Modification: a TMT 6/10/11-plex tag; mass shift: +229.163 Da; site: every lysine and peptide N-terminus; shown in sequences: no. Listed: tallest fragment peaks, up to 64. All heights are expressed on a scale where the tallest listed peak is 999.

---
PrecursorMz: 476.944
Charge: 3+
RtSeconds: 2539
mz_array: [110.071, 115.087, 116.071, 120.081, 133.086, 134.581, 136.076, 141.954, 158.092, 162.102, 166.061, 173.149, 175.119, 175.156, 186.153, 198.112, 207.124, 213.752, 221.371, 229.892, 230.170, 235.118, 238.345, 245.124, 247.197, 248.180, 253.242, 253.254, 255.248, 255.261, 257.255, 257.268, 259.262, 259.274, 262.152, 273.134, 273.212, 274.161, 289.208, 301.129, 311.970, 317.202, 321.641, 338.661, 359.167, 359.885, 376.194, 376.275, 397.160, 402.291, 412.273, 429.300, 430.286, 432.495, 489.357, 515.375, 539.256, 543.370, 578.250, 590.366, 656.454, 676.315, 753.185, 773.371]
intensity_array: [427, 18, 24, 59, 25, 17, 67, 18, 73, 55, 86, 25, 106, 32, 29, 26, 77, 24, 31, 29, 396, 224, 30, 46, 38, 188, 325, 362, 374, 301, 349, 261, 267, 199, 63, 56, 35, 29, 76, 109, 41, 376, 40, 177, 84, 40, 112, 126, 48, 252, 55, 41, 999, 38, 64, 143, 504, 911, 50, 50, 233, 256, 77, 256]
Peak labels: 175.119 -> y1 +R, 262.152 -> y2 +S, 376.194 -> y3 +N, 539.256 -> y4 +Y, 676.315 -> y5 +H, 338.661 -> y5++, 773.371 -> y6 +P, 317.202 -> b1 +S, 430.286 -> b2 +L, 543.370 -> b3 +L, 656.454 -> b4 +L, 158.092 -> y1-NH3, 245.124 -> y2-NH3, 359.167 -> y3-NH3, 412.273 -> b2-H2O, 289.208 -> a1, 402.291 -> a2, 515.375 -> a3, 207.124 -> int. PH-CO, 235.118 -> int. PH, 273.134 -> int. HY-CO, 301.129 -> int. HY, 110.071 -> H immonium, 136.076 -> Y immonium, 230.170 -> whole tag
Sequences that fit:
* SLLLPHYNSR, probability 50%
* SILLPHYNSR, probability 50%
I/L variants: identical fragment masses.
Measured neutral mass: 1427.810 Da

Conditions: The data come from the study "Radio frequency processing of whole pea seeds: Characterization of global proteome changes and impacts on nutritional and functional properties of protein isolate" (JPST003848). The origin of the sample is Lathyrus oleraceus subsp. oleraceus. The sample: material: seed protein isolate. Protease used: trypsin. Instrument of acquisition: Q Exactive.